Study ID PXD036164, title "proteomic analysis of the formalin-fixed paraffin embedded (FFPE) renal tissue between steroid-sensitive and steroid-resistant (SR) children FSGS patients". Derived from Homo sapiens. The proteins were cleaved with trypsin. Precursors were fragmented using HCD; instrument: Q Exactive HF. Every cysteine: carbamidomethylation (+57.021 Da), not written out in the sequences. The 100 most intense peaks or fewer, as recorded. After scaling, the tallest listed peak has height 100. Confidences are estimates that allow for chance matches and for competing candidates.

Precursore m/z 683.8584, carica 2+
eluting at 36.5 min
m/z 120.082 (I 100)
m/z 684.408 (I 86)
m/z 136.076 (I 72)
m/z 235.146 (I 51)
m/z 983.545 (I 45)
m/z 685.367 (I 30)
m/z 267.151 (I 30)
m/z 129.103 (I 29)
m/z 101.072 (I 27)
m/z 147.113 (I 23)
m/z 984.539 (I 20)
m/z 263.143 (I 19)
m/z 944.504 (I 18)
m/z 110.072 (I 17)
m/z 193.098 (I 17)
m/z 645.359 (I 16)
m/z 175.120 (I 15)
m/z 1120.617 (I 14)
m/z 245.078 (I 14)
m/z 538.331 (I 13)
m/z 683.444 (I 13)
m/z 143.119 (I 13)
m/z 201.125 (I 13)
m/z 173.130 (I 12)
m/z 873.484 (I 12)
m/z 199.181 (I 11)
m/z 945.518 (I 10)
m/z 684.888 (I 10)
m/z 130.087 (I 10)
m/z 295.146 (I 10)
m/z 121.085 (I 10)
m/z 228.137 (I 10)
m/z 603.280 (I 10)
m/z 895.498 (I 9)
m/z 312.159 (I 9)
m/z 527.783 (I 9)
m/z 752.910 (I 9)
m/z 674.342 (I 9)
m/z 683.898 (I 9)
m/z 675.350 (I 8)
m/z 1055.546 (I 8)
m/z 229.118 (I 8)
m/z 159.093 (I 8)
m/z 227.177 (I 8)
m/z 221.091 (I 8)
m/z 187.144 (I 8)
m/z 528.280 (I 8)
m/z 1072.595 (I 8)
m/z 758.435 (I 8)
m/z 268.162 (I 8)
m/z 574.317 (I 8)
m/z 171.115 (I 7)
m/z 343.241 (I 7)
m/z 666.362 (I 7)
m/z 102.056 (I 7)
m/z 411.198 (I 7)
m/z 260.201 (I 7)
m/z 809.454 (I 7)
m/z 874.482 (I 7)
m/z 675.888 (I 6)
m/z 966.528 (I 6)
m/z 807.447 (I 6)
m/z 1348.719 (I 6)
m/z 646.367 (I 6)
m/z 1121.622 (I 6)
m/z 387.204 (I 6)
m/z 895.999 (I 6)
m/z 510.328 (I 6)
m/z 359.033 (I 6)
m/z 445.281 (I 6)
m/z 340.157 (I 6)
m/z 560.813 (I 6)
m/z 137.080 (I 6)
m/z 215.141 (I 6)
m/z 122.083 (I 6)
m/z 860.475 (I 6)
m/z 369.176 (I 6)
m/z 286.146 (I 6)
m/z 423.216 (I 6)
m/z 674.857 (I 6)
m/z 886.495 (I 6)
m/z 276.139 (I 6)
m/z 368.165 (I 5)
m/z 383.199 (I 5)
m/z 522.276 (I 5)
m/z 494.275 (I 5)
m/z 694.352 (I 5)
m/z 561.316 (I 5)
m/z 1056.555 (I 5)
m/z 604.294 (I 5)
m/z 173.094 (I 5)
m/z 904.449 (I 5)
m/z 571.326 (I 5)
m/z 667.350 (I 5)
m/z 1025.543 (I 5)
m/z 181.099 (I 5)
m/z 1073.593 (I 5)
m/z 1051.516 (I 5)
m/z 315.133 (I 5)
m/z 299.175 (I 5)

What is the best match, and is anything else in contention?
FFQADIAENALK - near certain, 99%

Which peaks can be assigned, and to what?
imm F 120.082
a2 267.151
y1-18 129.103
imm Q 101.072
y1 147.113
y9 944.504
y6 645.359
y8 873.484
y1-17 130.087
b2 295.146
imm F+i 121.085
y10-18(2+) 527.783
y10-17 1055.546
y10-18(2+)+i 528.280
y7 758.435
y5 574.317
imm E 102.056
y2 260.201
y8+i 874.482
y6+i 646.367
y4 445.281
prec-18(2+) 674.857
y10-17+i 1056.555
int QAD 315.133
int NAL 299.175
Probably mixed in: YVATLGVEVHPLVFHTNR (3+), giving y1 175.120, y5 674.342, y7 886.495, y8 983.545, y11 1348.719